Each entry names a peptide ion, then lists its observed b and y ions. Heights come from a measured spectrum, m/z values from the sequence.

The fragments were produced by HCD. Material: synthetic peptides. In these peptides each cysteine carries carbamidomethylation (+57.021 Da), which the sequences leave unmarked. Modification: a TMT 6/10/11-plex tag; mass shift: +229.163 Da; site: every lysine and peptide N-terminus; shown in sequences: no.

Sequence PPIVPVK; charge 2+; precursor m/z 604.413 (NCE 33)
#1 881.602/180 y(6)
#2 832.549/40 b(6)
#3 784.549/20 y(5)
#4 671.465/150 y(4)
#5 636.428/440 b(4)
#6 572.397/1000 y(3)
#7 537.360/200 b(3)
#8 475.344/20 y(2)
#9 424.276/10 b(2)
#10 376.276/260 y(1)
#11 327.223/60 b(1)

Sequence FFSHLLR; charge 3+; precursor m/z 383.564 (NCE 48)
#1 625.378/24 y(5)
#2 611.339/48 b(3)
#3 538.346/24 y(4)
#4 524.307/214 b(2)
#5 401.287/310 y(3)
#6 377.239/1000 b(1)
#7 288.203/286 y(2)
#8 269.677/48 y(4)^2+
#9 175.119/929 y(1)

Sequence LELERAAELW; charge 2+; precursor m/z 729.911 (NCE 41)
#1 1141.641/235 b(8)
#2 1116.568/876 y(9)
#3 1012.599/74 b(7)
#4 987.526/691 y(8)
#5 874.442/173 y(7)
#6 745.399/457 y(6)
#7 714.424/790 b(4)
#8 627.866/173 b(9)^2+
#9 585.381/802 b(3)
#10 571.324/1000 b(8)^2+
#11 506.803/99 b(7)^2+
#12 472.297/938 b(2)
#13 471.285/148 b(6)^2+
#14 435.766/531 b(5)^2+
#15 343.254/444 b(1)
#16 318.181/296 y(2)
#17 205.097/629 y(1)